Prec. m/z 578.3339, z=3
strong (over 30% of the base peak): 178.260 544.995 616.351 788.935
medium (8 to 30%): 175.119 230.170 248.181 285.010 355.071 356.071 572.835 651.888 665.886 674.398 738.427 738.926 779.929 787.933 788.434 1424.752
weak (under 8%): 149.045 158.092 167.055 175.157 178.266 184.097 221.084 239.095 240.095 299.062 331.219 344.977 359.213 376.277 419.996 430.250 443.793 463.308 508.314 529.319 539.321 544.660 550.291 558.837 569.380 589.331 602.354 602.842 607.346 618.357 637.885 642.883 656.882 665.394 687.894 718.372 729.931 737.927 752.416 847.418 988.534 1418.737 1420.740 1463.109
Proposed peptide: [TMT6plex]-EAVK[TMT6plex]EESVK[Succinyl]R (good)
Modified residues: a TMT 6/10/11-plex tag on the N-terminus, a TMT 6/10/11-plex tag on K4 and succinylation on K9
Explained intensity: 25%
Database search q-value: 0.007
Protein's organism: Cricetulus griseus
Observed mass: 1731.980 Da
Order not fixed by the main ion series: none
Identified fragments:
* 175.12 = y1
* 589.33 = y4
* 718.37 = y5
* 847.42 = y6
* 602.84 = y7²⁺
* 687.89 = y9²⁺
* 359.21 = b1
* 430.25 = b2
* 529.32 = b3
* 443.79 = b4²⁺
* 508.31 = b5²⁺
* 572.84 = b6²⁺
* 616.35 = b7²⁺
* 665.89 = b8²⁺
* 158.09 = y1-NH3
* 607.35 = b7-H2O²⁺
* 656.88 = b8-H2O²⁺
* 331.22 = a1
* 230.17 = tag ion

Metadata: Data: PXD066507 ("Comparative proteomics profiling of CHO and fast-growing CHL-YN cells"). Sample organism: Cricetulus griseus. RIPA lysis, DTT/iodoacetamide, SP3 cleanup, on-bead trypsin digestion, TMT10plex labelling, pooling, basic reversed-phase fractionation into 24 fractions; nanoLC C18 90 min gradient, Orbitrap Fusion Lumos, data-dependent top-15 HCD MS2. Digestion protease: trypsin. Instrument: Orbitrap Fusion Lumos; fragmentation: HCD.